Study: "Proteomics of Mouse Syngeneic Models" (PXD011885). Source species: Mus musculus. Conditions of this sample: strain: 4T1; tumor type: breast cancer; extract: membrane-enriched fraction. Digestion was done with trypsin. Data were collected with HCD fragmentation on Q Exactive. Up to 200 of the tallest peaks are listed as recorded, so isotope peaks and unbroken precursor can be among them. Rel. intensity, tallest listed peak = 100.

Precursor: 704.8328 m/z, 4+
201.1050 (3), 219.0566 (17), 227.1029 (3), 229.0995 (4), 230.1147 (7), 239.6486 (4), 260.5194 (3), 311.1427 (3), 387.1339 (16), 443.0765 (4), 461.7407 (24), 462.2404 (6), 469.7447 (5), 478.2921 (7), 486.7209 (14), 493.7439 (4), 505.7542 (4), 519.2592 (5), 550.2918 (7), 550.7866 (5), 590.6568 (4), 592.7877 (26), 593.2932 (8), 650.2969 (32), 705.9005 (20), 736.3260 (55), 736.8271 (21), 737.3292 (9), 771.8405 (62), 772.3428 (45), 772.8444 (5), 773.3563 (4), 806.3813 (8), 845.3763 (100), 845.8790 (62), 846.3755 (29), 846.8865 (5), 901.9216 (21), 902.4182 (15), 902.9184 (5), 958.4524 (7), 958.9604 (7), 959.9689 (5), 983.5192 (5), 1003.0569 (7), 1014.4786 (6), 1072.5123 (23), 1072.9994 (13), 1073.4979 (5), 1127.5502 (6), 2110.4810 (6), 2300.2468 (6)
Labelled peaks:
845.3763	y14²⁺
771.8405	y13²⁺
845.8790	y14²⁺ iso1
736.3260	y12²⁺
772.3428	y13²⁺ iso1
650.2969	y10²⁺
846.3755	y14²⁺ iso2
592.7877	y9²⁺
461.7407	y7²⁺
1072.5123	y18²⁺
736.8271	y12²⁺ iso1
901.9216	y15²⁺
387.1339	b3
902.4182	y15²⁺ iso1
737.3292	y12²⁺ iso2
593.2932	y9²⁺ iso1
806.3813	y6-NH3
478.2921	y3
958.9604	y16²⁺ iso1
958.4524	y16²⁺
1127.5502	b10
1014.4786	b9
462.2404	y7²⁺ iso1
772.8444	y13²⁺ iso2
902.9184	y15²⁺ iso2
519.2592	y8²⁺
229.0995	internal PM
239.6486	y3²⁺
227.1029	internal PE
201.1050	internal PM-CO
First choice: C[Carbamidomethyl]PEGTKPMLIFAGDDFDVTEDFRR (0.99)
Molecular formula: C123H186N32O40S2
Mass error: +2.7 ppm
Explained intensity: 80%
Bond coverage: 12 of 23
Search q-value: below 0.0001
From protein: Ribosome production factor 2 homolog (Rpf2, Q9JJ80)
Location: 135-158
Species: Mus musculus
Neutral mass: 2815.302 Da
Order not fixed by the main ion series: C1-E3, G4-K6, P7-M8, G13-D14, V18-D21, F22-R24